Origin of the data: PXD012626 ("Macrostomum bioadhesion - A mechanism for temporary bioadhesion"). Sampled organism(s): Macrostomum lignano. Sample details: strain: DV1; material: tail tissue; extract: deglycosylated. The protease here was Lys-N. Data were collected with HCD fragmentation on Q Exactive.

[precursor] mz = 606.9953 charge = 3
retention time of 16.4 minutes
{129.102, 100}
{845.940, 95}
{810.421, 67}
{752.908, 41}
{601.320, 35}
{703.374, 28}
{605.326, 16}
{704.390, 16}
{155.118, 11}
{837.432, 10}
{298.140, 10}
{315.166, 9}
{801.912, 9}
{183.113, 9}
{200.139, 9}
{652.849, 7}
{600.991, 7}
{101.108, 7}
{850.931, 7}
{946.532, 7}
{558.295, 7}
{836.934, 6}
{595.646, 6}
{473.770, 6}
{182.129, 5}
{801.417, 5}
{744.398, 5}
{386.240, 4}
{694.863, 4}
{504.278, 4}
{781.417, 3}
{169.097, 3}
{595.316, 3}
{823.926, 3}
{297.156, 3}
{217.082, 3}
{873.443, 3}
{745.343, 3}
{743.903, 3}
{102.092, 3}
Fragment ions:
504.28  y4
605.33  y5
704.39  y6
946.53  y9
473.77  y9++
652.85  y12++
703.37  y13++
752.91  y14++
810.42  y15++
845.94  y16++
200.14  b2
315.17  b3
873.44  b8
558.30  b11++
694.86  y13-NH3++
743.90  y14-H2O++
744.40  y14-NH3++
801.42  y15-H2O++
801.91  y15-NH3++
836.93  y16-H2O++
837.43  y16-NH3++
182.13  b2-H2O
183.11  b2-NH3
297.16  b3-H2O
298.14  b3-NH3
101.11  a1
600.99  precursor-H2O+++
601.32  precursor-NH3+++
386.24  int GKVT
ID: KADVTSRDGGKVTVRTE (prob. 0.99)
Mods: none; Elemental formula: C74H131N25O28; Theoretical neutral mass: 1817.9595 Da; Error: +2.5 ppm; Share of listed intensity explained: 75%; Cleavages seen: 9 of 16; Residues the ladder does not order: S6-D8, G9-K11, V14-E17